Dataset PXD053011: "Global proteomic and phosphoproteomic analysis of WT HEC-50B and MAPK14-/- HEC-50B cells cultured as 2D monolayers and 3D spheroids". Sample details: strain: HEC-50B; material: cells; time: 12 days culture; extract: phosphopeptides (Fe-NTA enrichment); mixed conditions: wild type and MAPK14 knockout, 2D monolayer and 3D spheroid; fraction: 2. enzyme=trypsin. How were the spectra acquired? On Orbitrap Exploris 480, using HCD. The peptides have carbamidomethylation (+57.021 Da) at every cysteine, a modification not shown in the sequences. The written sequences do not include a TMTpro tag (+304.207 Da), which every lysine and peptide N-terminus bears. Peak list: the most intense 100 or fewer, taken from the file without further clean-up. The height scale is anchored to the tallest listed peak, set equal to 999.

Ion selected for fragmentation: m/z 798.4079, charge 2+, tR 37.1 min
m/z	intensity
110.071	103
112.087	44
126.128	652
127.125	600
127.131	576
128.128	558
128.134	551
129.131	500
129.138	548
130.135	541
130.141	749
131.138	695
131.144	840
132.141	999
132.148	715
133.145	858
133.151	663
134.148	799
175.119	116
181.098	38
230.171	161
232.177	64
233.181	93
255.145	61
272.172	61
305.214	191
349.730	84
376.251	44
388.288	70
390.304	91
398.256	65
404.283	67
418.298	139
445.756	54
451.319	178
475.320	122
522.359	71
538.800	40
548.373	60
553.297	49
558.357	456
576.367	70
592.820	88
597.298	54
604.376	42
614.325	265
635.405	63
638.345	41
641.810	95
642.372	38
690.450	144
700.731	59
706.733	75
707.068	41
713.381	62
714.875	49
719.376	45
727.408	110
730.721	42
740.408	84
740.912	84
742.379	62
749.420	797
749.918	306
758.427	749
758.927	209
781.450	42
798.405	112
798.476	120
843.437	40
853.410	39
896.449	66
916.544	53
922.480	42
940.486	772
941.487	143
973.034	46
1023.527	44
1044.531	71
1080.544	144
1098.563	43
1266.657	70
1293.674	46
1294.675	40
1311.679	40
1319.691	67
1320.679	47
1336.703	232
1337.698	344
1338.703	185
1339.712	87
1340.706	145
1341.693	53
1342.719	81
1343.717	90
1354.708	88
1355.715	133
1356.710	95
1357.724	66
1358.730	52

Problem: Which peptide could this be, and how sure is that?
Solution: LGT(+79.97)PTQPGSTPR 99%

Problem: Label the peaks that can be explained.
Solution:
175.119 → y1
272.172 → y2
614.325 → y6
742.379 → y7
843.437 → y8
940.486 → y9
418.298 → b1
475.320 → b2
255.145 → y2-NH3
597.298 → y6-NH3
922.480 → y9-H2O
1023.527 → y10-H3PO4
1080.544 → y11-H3PO4
558.357 → b3-H3PO4
390.304 → a1
749.420 → prec-H3PO4++
798.405 → prec++
112.087 → imm. R-NH3
305.214 → tag ion
126.128 → tag reporter
127.125 → tag reporter
127.131 → tag reporter
128.128 → tag reporter
128.134 → tag reporter
129.131 → tag reporter
129.138 → tag reporter
130.135 → tag reporter
130.141 → tag reporter
131.138 → tag reporter
131.144 → tag reporter
132.141 → tag reporter
132.148 → tag reporter
133.145 → tag reporter
133.151 → tag reporter
134.148 → tag reporter
749.918 → prec-H3PO4++ M+1
941.487 → y9 M+1

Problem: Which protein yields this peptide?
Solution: Nucleoporin NUP35 (NUP35, Q8NFH5), residues 271 to 282.

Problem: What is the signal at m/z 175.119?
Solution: What appears at m/z 175.119 is y1, namely the last residue (R), charge 1+.

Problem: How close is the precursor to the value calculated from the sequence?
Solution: Expected m/z 798.4093; deviation -1.8 ppm.

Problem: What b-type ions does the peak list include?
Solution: b1 and b2.